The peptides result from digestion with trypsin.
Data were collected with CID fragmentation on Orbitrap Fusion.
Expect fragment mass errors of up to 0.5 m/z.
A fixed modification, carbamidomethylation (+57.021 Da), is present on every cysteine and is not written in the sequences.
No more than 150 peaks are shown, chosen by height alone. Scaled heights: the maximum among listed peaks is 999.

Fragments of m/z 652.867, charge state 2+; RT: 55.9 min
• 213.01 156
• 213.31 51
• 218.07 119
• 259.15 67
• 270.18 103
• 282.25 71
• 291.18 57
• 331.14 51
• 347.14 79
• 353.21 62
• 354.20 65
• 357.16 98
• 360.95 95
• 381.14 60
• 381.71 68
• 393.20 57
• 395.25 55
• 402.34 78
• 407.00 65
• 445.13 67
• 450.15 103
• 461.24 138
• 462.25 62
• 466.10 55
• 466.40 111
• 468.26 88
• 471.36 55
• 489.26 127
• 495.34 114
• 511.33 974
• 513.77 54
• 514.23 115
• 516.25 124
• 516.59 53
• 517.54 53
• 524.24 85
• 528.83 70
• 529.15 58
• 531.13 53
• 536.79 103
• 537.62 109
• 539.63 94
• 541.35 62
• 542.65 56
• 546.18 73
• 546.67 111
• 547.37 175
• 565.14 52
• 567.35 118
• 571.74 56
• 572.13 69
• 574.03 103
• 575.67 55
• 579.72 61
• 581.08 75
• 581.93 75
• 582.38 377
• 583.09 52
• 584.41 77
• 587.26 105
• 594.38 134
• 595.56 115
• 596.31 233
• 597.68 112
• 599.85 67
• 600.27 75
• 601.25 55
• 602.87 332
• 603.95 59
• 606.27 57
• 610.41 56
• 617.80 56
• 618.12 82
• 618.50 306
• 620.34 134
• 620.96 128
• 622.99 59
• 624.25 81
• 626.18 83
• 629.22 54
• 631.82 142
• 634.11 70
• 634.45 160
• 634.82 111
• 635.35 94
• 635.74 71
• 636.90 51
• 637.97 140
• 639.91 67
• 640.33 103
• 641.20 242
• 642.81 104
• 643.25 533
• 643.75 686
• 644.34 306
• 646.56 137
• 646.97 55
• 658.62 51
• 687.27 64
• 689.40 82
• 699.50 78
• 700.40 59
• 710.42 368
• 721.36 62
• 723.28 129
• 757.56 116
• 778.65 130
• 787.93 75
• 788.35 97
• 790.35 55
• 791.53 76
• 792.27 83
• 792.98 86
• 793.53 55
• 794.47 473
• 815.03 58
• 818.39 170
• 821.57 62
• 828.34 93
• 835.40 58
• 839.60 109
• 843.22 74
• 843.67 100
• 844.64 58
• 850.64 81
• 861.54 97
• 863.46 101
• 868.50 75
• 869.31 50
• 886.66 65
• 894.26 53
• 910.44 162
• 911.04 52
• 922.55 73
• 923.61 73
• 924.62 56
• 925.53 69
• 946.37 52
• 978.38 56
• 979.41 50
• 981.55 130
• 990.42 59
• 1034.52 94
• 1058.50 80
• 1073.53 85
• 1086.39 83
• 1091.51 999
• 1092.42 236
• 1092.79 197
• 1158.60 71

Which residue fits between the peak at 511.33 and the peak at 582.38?
The gap equals 71.05 and corresponds to alanine (A), which has a residue mass of 71.04.

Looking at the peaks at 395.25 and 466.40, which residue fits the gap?
Observed 71.15, residue mass 71.04, matched to alanine (A).

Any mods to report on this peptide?
No, none.

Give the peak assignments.
y5 511.33, prec-H2O++ 643.75, b9 794.47, y6 582.38, y8 710.42, y13++ 596.31, y10 910.44, b7-H2O 634.45, y11 981.55, a6 567.35, b5 466.40, y9 839.60, b4 395.25

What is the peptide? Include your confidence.
LPLAAEGAAPPAAR 99%